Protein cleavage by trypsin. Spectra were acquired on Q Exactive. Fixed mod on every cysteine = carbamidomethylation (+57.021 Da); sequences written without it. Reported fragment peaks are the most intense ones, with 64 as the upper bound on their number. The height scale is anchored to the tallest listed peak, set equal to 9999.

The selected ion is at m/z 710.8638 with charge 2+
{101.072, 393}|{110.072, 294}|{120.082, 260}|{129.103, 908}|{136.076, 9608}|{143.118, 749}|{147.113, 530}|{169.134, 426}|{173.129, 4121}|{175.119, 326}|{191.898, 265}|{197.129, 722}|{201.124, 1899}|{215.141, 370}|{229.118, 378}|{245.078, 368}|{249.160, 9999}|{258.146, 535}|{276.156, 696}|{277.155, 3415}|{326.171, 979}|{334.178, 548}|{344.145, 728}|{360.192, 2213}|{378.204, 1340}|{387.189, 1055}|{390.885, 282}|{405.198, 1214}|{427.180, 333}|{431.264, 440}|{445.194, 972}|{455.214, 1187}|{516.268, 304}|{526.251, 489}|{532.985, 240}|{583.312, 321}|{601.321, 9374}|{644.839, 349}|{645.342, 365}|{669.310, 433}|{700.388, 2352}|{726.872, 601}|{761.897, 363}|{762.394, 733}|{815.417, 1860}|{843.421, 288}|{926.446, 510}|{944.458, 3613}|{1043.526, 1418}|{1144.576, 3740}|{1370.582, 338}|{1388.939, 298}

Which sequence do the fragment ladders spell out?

The precursor, m/z 710.8638 with charge state 2+, has neutral mass 1419.713 Da.

y-ion series, C-terminus onward, starting at 19.018 (water plus a proton):
y1 147.113: +128.095 = K
y2 276.156: +129.043 = E
y3 405.198: +129.042 = E
y5 601.321: +196.123 = tentatively P + V, order unknown
y6 700.388: +99.067 = V
y7 815.417: +115.029 = D
y8 944.458: +129.041 = E
y9 1043.526: +99.068 = V
y10 1144.576: +101.050 = T
From the last y ion to the whole peptide (MH+): 276.14 = tentatively L/I + Y, order unknown

Stepping through the b ions from the N-terminus, beginning from a proton (1.007):
b2 277.155: +276.148 = tentatively L/I + Y, order unknown
b3 378.204: +101.049 = T

What the steps support is {276.148}TVEDV{196.123}EEK; they leave the rest open.

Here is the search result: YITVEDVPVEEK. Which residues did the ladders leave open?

Gap 276.148 -> YI (276.147)
Gap 196.123 -> PV (196.121)
Calculated mass 1419.713 Da; observed 1419.713 Da.

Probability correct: 0.99
Ions assigned: y1-H2O 129.103 | immonium Y 136.076 | y1 147.113 | int VP-CO 169.134 | int TV-CO 173.129 | int VP 197.129 | int TV 201.124 | int IT 215.141 | int VE 229.118 | int ED 245.078 | a2 249.160 | y2-H2O 258.146 | y2 276.156 | b2 277.155 | int PVE 326.171 | int VED 344.145 | b3-H2O 360.192 | b3 378.204 | y3-H2O 387.189 | y3 405.198 | int TVED 445.194 | int PVEE 455.214 | y5-H2O 583.312 | y5 601.321 | y6 700.388 | y7 815.417 | y8-H2O 926.446 | y8 944.458 | y9 1043.526 | y10 1144.576